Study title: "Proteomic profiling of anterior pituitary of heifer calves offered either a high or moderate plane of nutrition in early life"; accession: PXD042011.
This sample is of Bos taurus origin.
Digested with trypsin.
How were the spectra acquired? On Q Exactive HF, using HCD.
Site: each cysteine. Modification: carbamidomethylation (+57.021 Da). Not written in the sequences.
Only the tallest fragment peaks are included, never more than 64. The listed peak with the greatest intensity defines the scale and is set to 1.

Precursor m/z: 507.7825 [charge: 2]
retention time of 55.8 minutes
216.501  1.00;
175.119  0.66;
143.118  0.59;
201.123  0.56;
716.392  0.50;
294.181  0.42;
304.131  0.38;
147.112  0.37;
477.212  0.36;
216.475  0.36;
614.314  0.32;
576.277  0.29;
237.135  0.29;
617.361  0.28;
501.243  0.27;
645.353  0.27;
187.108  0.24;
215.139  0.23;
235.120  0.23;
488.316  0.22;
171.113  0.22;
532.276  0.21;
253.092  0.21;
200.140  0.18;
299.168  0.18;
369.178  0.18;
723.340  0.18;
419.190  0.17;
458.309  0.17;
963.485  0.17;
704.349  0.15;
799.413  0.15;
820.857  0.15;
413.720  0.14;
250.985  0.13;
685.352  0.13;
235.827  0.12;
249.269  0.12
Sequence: GLQALLEDR
How sure: 0.99
Close rivals: none
Mass error: -0.1 ppm; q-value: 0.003; Protein match: Coiled-coil and C2 domain-containing protein 1B (CC2D1B, F1N7R5); Residues: 164-172; Taxon: Bos taurus; Measured neutral mass: 1013.550 Da; Specificity: one end was not made by the enzyme; Order not fixed by the main ion series: G1-L2, E7-D8
Interpreted peaks: 175.119 is y1 | 143.118 is a2 | 716.392 is y6 | 645.353 is y5 | 171.113 is b2 | 532.276 is y4 | 299.168 is b3 | 419.190 is y3 | 413.720 is y7-H2O^2